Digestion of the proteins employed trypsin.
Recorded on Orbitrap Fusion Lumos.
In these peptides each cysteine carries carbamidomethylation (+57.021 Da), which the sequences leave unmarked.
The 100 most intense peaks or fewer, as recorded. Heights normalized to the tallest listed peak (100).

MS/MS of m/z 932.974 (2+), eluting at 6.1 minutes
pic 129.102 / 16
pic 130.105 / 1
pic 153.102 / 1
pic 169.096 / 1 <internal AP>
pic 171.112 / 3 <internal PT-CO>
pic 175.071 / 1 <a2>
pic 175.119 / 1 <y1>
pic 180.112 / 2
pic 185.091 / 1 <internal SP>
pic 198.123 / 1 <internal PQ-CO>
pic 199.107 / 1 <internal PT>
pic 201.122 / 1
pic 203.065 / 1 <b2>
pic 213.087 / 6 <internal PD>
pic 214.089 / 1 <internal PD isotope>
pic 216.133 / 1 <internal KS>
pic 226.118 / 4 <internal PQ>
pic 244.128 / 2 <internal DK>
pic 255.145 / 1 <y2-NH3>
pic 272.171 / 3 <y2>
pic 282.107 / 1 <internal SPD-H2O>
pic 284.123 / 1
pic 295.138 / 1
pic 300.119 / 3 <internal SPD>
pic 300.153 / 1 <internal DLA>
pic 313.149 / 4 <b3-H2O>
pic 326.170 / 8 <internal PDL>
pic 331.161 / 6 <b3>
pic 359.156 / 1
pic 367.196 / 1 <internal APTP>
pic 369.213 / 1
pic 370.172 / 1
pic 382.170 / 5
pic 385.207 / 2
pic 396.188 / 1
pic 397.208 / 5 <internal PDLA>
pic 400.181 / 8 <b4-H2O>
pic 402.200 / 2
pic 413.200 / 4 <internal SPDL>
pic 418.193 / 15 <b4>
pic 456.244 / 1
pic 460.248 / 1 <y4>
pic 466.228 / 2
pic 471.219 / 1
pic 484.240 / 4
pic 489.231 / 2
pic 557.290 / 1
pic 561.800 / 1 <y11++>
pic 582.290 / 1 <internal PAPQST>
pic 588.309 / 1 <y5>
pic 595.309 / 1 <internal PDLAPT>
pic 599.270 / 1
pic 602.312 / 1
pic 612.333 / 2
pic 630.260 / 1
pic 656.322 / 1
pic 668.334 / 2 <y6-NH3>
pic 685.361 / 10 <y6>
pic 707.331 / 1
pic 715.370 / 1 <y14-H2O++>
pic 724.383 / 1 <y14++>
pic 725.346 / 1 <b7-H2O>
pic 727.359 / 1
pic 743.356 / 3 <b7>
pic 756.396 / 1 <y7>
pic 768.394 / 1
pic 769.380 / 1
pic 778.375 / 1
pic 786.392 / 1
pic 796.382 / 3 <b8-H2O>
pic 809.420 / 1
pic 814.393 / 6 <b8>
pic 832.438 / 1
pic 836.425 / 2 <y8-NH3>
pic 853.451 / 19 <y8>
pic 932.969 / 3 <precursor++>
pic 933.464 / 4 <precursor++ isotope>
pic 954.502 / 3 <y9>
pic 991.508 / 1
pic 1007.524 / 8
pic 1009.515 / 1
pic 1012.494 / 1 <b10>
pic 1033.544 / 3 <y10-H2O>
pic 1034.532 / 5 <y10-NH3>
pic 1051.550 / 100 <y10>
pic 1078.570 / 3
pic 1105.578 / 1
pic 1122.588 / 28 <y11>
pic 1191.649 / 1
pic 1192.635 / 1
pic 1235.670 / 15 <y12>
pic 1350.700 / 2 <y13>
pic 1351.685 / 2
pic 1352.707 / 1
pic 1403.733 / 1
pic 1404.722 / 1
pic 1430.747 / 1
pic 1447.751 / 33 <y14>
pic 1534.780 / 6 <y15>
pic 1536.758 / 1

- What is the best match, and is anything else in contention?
  SDKSPDLAPTPAPQSTPR
Confidence: 99%
Could also be: none